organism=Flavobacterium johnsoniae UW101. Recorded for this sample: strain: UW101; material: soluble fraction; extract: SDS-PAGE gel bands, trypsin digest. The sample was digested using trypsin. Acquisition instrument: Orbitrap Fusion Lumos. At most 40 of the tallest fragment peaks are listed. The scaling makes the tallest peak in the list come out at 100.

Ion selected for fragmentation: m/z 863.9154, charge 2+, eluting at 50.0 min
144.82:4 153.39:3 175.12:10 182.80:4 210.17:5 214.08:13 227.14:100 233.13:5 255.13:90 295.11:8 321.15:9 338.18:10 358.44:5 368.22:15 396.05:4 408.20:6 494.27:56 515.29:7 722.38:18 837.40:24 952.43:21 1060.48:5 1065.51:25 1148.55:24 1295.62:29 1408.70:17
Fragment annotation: a2 (227.14), b2 (255.13), y4 (494.27), y11-64 (1295.62), y9 (1065.51), y7 (837.40), y10-64 (1148.55), y8 (952.43), y6 (722.38), y12-64 (1408.70), b3 (368.22), y2 (338.18), y1 (175.12), y2-17 (321.15), internal FM[+15.9949] (295.11), b4 (515.29), internal IFM[+15.9949] (408.20)
Candidate: [+26.0157]-EVIFM[+15.9949]IDDIDGVYR
P(correct): 0.90
Modified residues: an acetaldehyde adduct on the N-terminus and oxidation on M5
Monoisotopic mass: 1725.8284 Da
Mass error: -7.0 ppm
Explained intensity: 91%
Bond coverage: 10 of 13
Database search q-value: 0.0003
Organism: Flavobacterium johnsoniae
Observed mass: 1725.816 Da